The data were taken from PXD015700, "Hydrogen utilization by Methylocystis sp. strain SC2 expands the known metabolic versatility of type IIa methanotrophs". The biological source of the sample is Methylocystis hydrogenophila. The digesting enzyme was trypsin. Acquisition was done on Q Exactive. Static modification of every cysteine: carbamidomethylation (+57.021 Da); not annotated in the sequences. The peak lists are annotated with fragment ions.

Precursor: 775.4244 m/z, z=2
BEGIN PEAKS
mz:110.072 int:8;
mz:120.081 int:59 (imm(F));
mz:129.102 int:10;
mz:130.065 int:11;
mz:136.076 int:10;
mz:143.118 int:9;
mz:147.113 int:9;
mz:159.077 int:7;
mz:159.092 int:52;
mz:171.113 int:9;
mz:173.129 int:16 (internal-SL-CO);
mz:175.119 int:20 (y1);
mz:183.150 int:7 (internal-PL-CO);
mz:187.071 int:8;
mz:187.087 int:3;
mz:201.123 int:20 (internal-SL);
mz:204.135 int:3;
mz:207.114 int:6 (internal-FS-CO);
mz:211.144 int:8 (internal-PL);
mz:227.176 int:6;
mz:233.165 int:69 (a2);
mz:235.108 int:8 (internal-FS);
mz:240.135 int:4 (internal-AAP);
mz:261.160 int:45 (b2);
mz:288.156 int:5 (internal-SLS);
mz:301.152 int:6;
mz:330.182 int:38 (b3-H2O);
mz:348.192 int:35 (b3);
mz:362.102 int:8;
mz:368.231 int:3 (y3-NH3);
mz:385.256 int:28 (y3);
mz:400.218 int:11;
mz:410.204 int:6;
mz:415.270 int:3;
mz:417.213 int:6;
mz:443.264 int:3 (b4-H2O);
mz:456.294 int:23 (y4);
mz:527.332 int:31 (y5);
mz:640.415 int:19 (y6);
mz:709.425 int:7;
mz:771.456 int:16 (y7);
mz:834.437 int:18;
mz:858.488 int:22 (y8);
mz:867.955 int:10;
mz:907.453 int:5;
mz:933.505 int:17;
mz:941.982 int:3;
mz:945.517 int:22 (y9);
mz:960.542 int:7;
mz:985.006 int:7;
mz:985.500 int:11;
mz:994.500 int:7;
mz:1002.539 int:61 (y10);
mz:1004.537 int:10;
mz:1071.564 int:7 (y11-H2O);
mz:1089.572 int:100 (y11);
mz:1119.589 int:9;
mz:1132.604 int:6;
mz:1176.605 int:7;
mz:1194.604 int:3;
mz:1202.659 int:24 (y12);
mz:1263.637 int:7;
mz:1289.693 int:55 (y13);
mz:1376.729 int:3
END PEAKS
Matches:
1. LFSLSGSSMIAAPLR (0.99)
Modifications: none
Error: +0.5 ppm
Explained intensity: 70%
Backbone bonds with an ion: 12 of 14